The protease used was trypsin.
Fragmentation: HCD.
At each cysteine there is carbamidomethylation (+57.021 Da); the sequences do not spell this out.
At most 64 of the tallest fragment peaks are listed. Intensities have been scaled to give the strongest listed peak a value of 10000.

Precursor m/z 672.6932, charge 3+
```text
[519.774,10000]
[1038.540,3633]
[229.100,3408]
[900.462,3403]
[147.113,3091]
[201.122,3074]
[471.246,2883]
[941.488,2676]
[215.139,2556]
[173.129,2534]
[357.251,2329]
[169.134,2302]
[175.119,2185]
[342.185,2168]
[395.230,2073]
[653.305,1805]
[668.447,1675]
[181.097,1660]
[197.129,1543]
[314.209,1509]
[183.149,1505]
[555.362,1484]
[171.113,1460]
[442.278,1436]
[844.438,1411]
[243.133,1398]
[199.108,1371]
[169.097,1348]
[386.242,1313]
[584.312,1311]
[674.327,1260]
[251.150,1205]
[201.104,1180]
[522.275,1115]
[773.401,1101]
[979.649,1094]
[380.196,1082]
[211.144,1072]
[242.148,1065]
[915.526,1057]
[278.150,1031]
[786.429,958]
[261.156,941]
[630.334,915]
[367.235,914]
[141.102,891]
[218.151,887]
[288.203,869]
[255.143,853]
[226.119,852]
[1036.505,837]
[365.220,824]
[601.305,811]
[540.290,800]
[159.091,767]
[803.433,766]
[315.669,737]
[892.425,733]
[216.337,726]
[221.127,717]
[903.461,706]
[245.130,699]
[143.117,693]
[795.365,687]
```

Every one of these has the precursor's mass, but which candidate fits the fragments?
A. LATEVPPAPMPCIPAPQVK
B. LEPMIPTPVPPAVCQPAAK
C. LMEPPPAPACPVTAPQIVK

B fits best. A count of matched b and y ions gives 1 for A, 12 for B and 2 for C.

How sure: almost certain
Assigned peaks: 147.113 -> y1, 201.122 -> y2-NH3, 215.139 -> a2, 218.151 -> y2, 243.133 -> b2, 342.185 -> int. PMI, 365.220 -> int. VPPA, 386.242 -> y4, 395.230 -> int. PTPV, 471.246 -> y9(2+), 519.774 -> y10(2+), 540.290 -> int. PMIPT, 584.312 -> b5, 653.305 -> int. PPAVCQ, 674.327 -> y6, 773.401 -> y7, 844.438 -> y8, 941.488 -> y9, 1038.540 -> y10